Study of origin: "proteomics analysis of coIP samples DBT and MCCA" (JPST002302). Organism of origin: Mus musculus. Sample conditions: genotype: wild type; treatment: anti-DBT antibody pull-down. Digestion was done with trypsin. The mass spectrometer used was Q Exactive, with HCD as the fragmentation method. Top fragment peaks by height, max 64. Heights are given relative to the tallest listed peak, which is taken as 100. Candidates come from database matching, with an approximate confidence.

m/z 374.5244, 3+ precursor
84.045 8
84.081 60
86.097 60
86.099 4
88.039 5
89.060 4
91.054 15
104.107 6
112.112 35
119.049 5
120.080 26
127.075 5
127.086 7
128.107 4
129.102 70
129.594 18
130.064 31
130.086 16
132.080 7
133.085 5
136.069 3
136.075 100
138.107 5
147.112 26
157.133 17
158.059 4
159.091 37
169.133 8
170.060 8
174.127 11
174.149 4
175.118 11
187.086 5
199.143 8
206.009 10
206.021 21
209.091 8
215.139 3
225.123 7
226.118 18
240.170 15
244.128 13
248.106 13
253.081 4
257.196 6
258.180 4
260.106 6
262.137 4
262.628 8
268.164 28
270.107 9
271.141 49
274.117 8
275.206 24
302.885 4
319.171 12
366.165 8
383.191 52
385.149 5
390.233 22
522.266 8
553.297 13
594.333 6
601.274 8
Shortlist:
#1 [+26.0157]-IQDWYDKK, probability 90%
Modifications: an acetaldehyde adduct on the N-terminus; Theoretical neutral mass: 1120.5553 Da; Precursor error: -3.5 ppm; Explained intensity: 60%; Protein match: Keratin, type I cytoskeletal 9 (KRT9, P35527); Residues: 185-192; Precursor neutral mass: 1120.551 Da; Stretches of unproven order: I1-Q2
Fragment ions: 84.045 immonium Q-17, 84.081 immonium K-17, 86.097 immonium L/I, 88.039 immonium D, 112.112 a1, 129.102 y1-18, 129.594 y2-17^2, 130.086 y1-17, 136.075 immonium Y, 138.107 y2^2, 147.112 y1, 159.091 immonium W, 240.170 a2, 244.128 internal DK, 257.196 y2-18, 258.180 y2-17, 268.164 b2, 275.206 y2, 366.165 b3-17, 383.191 b3, 390.233 y3, 553.297 y4